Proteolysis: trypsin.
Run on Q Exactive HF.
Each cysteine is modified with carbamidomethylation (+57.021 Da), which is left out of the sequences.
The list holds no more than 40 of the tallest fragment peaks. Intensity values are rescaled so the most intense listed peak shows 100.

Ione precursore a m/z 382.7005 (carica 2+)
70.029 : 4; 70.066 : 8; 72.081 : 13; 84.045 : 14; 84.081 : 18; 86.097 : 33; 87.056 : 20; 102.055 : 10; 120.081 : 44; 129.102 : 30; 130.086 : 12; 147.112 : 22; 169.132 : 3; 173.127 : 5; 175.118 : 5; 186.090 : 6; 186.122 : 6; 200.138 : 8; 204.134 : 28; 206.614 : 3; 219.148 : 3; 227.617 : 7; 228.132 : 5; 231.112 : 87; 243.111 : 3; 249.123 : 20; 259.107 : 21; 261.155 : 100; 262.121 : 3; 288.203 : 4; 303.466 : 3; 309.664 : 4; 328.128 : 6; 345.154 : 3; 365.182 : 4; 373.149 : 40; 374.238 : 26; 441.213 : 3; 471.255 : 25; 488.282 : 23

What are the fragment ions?
147.112 (y(1)); 204.134 (y(2)); 261.155 (y(3)); 374.238 (y(4)); 488.282 (y(5)); 129.102 (y(1)-H2O); 130.086 (y(1)-NH3); 186.122 (y(2)-H2O); 471.255 (y(5)-NH3); 309.664 (y(6)-NH3 2+); 259.107 (b(2)-H2O); 373.149 (b(3)-H2O); 102.055 (a(1)); 249.123 (a(2)); 200.138 (internal-NL-CO); 228.132 (internal-NL); 84.045 (imm. E-H2O); 84.081 (imm. K-NH3); 86.097 (imm. L/I); 87.056 (imm. N); 120.081 (imm. F)

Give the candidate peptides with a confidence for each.
EFNLGGK
Chance of being right: 99%

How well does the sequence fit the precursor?
The computed m/z is 382.7005; the error is therefore 0.0 ppm.

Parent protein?
Probable manganese-dependent inorganic pyrophosphatase (ppaC, A0ABM5M2X3), residues 206 to 212.

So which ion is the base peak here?
m/z 261.155 = y(3); the last 3 residues (GGK), charge 1+.